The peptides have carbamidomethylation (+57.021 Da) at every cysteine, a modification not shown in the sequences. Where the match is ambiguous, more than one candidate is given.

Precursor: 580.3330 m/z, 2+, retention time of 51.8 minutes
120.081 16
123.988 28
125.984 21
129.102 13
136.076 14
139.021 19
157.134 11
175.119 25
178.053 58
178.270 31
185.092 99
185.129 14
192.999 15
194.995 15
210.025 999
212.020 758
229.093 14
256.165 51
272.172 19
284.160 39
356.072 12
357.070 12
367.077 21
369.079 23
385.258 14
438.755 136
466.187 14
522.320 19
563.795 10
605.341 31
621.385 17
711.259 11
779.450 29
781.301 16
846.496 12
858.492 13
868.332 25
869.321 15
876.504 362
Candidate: (+42.01)-AAVPSAVHLPR
How sure: 99%
Formula: C52H86N16O14
Bonds covered: 8 of 10
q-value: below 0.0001
Source protein: Lysophospholipase-like protein 1 (Lyplal1, Q3UFF7)
Protein positions: 2-12
Measured neutral mass: 1158.651 Da
Peak identities:
876.50 → y8
438.76 → y8++
185.09 → b2
256.17 → a3
284.16 → b3
605.34 → int(PSAVHL)
779.45 → y7
175.12 → y1
522.32 → y4
272.17 → y2
621.39 → y5
385.26 → y3
858.49 → y8-H2O

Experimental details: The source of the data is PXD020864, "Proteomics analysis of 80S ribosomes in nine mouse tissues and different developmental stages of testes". The sample analysed here came from Mus musculus. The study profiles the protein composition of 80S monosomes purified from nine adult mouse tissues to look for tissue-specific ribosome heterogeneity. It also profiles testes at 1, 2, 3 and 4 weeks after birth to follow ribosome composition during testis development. The sample: material: kidney; time: adult; extract: 80S ribosome (monosome) proteins. Digestion protease: trypsin. Instrument used: Orbitrap Fusion Lumos. Fragmentation used: HCD.